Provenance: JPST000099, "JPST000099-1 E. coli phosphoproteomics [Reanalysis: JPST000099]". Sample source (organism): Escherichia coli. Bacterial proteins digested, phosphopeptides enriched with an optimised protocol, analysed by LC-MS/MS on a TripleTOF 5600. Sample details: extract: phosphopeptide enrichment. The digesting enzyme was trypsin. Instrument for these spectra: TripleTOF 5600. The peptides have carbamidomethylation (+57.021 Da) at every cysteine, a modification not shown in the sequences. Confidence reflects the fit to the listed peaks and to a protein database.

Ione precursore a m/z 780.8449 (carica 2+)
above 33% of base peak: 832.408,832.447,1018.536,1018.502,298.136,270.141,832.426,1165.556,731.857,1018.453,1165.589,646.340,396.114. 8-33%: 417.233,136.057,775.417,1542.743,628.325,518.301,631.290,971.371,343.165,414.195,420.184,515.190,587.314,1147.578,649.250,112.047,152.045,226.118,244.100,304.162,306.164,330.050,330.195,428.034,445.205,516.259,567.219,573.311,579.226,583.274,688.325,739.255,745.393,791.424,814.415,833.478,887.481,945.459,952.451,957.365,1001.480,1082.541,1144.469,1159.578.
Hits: {"DS(ph)LFWGEQTIER": "near certain"}
Molecular formula: C66H98N17O25P
Calculated monoisotopic mass: 1559.6657 Da
Error: +6.1 ppm
Explained intensity: 36%
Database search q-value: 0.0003
Species: Escherichia coli
Precursor neutral mass: 1559.675 Da
Order taken from the database: D1-L3, G6-E7, T9-I10, E11-R12
Peak assignments: 304.162 (y2), 518.301 (y4), 646.340 (y5), 832.408 (y7), 1018.502 (y8), 1165.556 (y9), 583.274 (y9(2+)), 396.114 (b3), 628.325 (y5-18), 814.415 (y7-18), 1001.480 (y8-17), 298.136 (b3-98), 445.205 (b4-98), 631.290 (b5-98), 731.857 (parent-98(2+))